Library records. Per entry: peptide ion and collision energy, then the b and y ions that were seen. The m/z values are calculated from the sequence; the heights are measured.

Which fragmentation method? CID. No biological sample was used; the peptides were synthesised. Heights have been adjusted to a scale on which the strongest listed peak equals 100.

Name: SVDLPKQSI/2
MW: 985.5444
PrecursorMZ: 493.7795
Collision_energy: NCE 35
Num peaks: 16
187.108 25 b2
219.134 11 y2
302.135 34 b3
347.193 1 y3
400.729 5 y7++
415.219 51 b4
428.232 23 b8++
450.263 2 y8++
475.287 18 y4
512.271 2 b5
572.340 100 y5
640.366 2 b6
685.424 14 y6
768.425 18 b7
800.451 83 y7
855.457 27 b8

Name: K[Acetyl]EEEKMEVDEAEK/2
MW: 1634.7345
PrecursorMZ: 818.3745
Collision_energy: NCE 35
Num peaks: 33
276.155 9 y2
300.155 27 b2
345.669 4 y6++
347.193 26 y3
409.192 2 b6++
410.190 2 y7++
429.198 33 b3
473.713 3 b7++
476.235 60 y4
523.247 4 b8++
539.758 7 y9++
558.241 35 b4
580.761 9 b9++
591.262 37 y5
604.279 6 y10++
645.282 8 b10++
668.800 15 y11++
680.800 7 b11++
686.336 26 b5
690.330 44 y6
733.322 8 y12++
745.322 8 b12++
946.419 28 b7
950.414 100 y8
1045.487 40 b8
1078.509 60 y9
1160.514 87 b9
1207.551 48 y10
1289.557 22 b10
1336.594 46 y11
1360.594 29 b11
1465.636 4 y12
1489.636 34 b12

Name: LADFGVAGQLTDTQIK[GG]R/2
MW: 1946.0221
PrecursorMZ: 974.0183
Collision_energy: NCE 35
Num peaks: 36
300.155 3 b3
417.257 23 y2
447.224 2 b4
504.245 6 b5
530.341 17 y3
544.807 3 y8++
603.314 21 b6
608.836 4 y9++
637.347 3 y10++
658.399 17 y4
672.865 9 y11++
674.351 19 b7
722.399 4 y12++
731.372 9 b8
750.910 18 y13++
759.447 86 y5
824.444 54 y14++
859.431 36 b9
874.474 46 y6
881.958 33 y15++
886.963 5 b16++
917.476 18 y16++
975.522 4 y7
1073.563 8 b11
1088.606 63 y8
1188.589 20 b12
1216.664 23 y9
1273.686 100 y10
1289.637 5 b13
1344.723 99 y11
1417.696 8 b14
1443.791 7 y12
1500.813 13 y13
1530.780 11 b15
1762.908 1 y15
1772.918 15 b16